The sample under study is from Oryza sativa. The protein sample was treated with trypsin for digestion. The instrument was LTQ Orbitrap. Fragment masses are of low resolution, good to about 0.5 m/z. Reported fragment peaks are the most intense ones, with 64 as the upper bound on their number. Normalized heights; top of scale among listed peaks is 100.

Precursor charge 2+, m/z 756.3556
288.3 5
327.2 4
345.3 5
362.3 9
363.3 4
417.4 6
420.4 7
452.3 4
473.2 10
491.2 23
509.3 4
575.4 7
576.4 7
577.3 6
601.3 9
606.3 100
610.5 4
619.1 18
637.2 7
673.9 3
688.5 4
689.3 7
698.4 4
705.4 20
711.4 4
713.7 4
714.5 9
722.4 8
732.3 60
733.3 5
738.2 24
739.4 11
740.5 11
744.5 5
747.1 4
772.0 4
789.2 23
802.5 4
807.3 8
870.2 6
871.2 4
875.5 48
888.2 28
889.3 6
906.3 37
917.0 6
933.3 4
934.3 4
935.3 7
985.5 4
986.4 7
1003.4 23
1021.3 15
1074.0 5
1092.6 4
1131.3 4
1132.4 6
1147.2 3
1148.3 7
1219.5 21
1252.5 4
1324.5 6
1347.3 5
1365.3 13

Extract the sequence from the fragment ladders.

A neutral mass of 1510.697 Da follows from the precursor at m/z 756.3556 with charge 2+.

Series: y; read from: C-terminus; start: water plus a proton (19.018):
y? 420.4: +401.4 = a stretch of undetermined residues
y? 491.2: +70.8 = A
y? 606.3: +115.1 = D
y? 705.4: +99.1 = V
y? 875.5: +170.1 = a gap that may be A + V, or G + L/I (this step gives no order)
y? 1003.4: +127.9 = K/Q
y? 1132.4: +129.0 = E
y? 1219.5: +87.1 = S
Final y -> MH+: 292.2 = a gap that may be E + Y (this step gives no order)

Here is the b series, read from the N-terminus and starting from a proton (1.007):
b? 509.3: +508.3 = a stretch of undetermined residues
b? 637.2: +127.9 = K/Q
b? 807.3: +170.1 = a gap that may be A + V, or G + L/I (this step gives no order)
b? 906.3: +99.0 = V
b? 1021.3: +115.0 = D
b? 1092.6: +71.3 = A
b? 1252.5: +159.9 = C(+57.02)
b? 1365.3: +112.8 = L/I
Final b -> MH+ less water: 128.4 = K/Q

What the steps support is (292.2 Da)SE(K/Q)(170.1 Da)VDAC[+57.0215]L(K/Q); they leave the rest open. Leu and Ile weigh the same, so both are written L.

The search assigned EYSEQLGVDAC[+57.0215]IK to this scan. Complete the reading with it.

292.2 Da is EY, whose residues add up to 292.106.
170.1 Da is LG, whose residues add up to 170.106.
The peptide's calculated mass is 1510.697 Da.

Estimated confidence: 0.99
Fragment annotation: 420.4 y(3), 491.2 y(4), 606.3 y(5), 705.4 y(6), 875.5 y(8), 1003.4 y(9), 1132.4 y(10), 1219.5 y(11), 610.5 y(11)++, 509.3 b(4), 637.2 b(5), 807.3 b(7), 906.3 b(8), 1021.3 b(9), 1092.6 b(10), 1252.5 b(11), 1365.3 b(12), 473.2 y(4)-H2O, 985.5 y(9)-H2O, 986.4 y(9)-NH3, 601.3 y(11)-H2O++, 619.1 b(5)-H2O, 732.3 b(6)-H2O, 789.2 b(7)-H2O, 888.2 b(8)-H2O